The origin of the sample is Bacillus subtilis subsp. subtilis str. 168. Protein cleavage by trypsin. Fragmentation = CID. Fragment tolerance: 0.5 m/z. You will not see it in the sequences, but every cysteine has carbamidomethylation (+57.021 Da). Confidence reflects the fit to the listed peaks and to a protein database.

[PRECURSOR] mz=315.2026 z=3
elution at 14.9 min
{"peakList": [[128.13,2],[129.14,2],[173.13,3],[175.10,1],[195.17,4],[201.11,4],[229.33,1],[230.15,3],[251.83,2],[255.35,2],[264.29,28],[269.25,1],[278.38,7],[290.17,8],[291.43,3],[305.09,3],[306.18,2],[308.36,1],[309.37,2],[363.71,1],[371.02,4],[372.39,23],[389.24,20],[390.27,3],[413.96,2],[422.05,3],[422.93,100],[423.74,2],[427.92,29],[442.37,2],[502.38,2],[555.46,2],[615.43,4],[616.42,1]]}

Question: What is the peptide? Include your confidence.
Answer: VTKIIVDR
Reliability: very strong, 99%

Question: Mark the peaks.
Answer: 173.13 a2 | 195.17 y3²⁺ | 201.11 b2 | 278.38 b5²⁺ | 290.17 y2 | 372.39 y6²⁺ | 389.24 y3 | 390.27 y3 M+1 | 422.93 y7²⁺ | 442.37 b4 | 502.38 y4 | 555.46 b5 | 615.43 y5 | 616.42 y5 M+1

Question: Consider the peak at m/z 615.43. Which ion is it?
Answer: m/z 615.43, ion y5, the last 5 residues (IIVDR), charge 1+.

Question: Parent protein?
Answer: Acyl carrier protein (acpA, P80643), residues 8 to 15.

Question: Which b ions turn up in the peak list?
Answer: b2, b4 and b5.

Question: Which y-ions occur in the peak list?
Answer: y2, y3, y4, y5, y6 and y7.